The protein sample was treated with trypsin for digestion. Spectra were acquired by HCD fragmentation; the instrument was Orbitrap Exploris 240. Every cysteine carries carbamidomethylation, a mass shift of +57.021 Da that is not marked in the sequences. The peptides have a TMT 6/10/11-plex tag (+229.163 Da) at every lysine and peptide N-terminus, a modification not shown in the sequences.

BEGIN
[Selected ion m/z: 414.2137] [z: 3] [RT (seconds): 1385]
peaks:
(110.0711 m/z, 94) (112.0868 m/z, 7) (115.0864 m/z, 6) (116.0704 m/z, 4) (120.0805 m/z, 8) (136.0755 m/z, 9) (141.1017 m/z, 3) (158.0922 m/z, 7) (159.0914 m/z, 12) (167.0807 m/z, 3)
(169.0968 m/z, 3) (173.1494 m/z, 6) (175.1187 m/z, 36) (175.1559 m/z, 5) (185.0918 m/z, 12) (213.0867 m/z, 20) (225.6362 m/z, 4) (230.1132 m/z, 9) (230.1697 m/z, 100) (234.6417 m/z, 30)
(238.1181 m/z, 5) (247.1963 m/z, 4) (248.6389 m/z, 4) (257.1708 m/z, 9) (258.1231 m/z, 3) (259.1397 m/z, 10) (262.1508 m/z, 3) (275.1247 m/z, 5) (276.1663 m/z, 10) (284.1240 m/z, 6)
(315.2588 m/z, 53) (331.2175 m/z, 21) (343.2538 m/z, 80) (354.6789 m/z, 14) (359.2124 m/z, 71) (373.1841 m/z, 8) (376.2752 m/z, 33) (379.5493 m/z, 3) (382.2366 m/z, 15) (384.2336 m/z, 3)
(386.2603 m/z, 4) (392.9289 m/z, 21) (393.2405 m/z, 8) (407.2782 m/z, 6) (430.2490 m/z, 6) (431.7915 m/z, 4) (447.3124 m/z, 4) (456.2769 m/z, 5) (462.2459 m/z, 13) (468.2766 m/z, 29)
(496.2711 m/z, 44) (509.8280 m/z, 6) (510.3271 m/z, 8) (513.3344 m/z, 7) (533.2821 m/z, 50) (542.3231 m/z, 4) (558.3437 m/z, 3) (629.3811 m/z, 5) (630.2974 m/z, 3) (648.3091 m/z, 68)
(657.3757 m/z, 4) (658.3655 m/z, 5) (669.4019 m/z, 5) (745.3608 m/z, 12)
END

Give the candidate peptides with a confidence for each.
  EHPDAWTR (prob. 0.99)

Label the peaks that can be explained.
110.0711 (Imm-H), 112.0868 (Imm-R-NH3), 158.0922 (y1-NH3), 159.0914 (Imm-W), 175.1187 (y1), 185.0918 (int PD-CO), 213.0867 (int PD), 230.1697 (whole tag), 248.6389 (b2^2), 258.1231 (int AW), 259.1397 (y2-NH3), 276.1663 (y2), 284.1240 (int PDA), 331.2175 (a1), 354.6789 (b4^2), 359.2124 (b1), 373.1841 (y6^2), 462.2459 (y3), 468.2766 (a2), 496.2711 (b2), 533.2821 (y4), 630.2974 (y5-H2O), 648.3091 (y5), 745.3608 (y6)

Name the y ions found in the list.
y1, y2, y3, y4, y5 and y6.

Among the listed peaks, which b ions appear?
b1, b2 and b4.

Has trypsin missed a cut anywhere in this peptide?
Zero missed sites.